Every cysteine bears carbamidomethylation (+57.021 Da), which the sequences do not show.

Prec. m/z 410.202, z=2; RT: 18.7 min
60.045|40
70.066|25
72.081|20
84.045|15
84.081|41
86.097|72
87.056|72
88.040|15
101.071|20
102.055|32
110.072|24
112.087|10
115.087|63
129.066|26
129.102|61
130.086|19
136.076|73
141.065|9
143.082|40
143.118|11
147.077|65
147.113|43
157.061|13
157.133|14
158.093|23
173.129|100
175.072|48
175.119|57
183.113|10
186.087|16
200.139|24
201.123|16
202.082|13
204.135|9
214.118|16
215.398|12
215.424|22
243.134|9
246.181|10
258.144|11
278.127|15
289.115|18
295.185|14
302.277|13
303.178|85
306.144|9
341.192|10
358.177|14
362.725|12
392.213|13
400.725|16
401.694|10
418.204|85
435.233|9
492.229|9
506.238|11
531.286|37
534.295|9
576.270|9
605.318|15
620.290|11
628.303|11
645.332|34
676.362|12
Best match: SSNIDGAR
Conf.: very high
PTMs: none
Monoisotopic mass: 818.3882 Da
Matched intensity: 40%
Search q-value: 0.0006
From protein: Serine hydroxymethyltransferase (SHMT2, D8LUA3)
Position in protein: 368-375
Order not shown by the fragments: G6-A7
Peak assignments:
60.045|40 = a1
70.066|25 = ?
72.081|20 = ?
84.045|15 = ?
84.081|41 = ?
86.097|72 = L/I immonium
87.056|72 = N immonium
88.040|15 = D immonium
101.071|20 = ?
102.055|32 = ?
110.072|24 = ?
112.087|10 = R-NH3 immonium
115.087|63 = ?
129.066|26 = ?
129.102|61 = ?
130.086|19 = ?
136.076|73 = ?
141.065|9 = ?
143.082|40 = ?
143.118|11 = ?
147.077|65 = a2
147.113|43 = ?
157.061|13 = b2-H2O
157.133|14 = ?
158.093|23 = y1-NH3
173.129|100 = ?
175.072|48 = b2
175.119|57 = y1
183.113|10 = ?
186.087|16 = ?
200.139|24 = ?
201.123|16 = ?
202.082|13 = ?
204.135|9 = ?
214.118|16 = ?
215.398|12 = ?
215.424|22 = ?
243.134|9 = ?
246.181|10 = ?
258.144|11 = ?
278.127|15 = ?
289.115|18 = b3
295.185|14 = ?
302.277|13 = ?
303.178|85 = y3
306.144|9 = ?
341.192|10 = ?
358.177|14 = ?
362.725|12 = ?
392.213|13 = ?
400.725|16 = ?
401.694|10 = ?
418.204|85 = y4
435.233|9 = ?
492.229|9 = ?
506.238|11 = ?
531.286|37 = y5
534.295|9 = ?
576.270|9 = ?
605.318|15 = ?
620.290|11 = ?
628.303|11 = y6-NH3
645.332|34 = y6
676.362|12 = ?

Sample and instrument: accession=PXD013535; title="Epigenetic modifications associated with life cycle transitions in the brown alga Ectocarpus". Organism(s): Ectocarpus siliculosus. Recorded for this sample: strain: Ec32; material: histones from isolated nuclei; extract: acid-extracted histones, SDS-PAGE gel band, protease digest. The proteins had been digested by trypsin. Acquisition details: instrument Q Exactive HF-X, fragmentation HCD.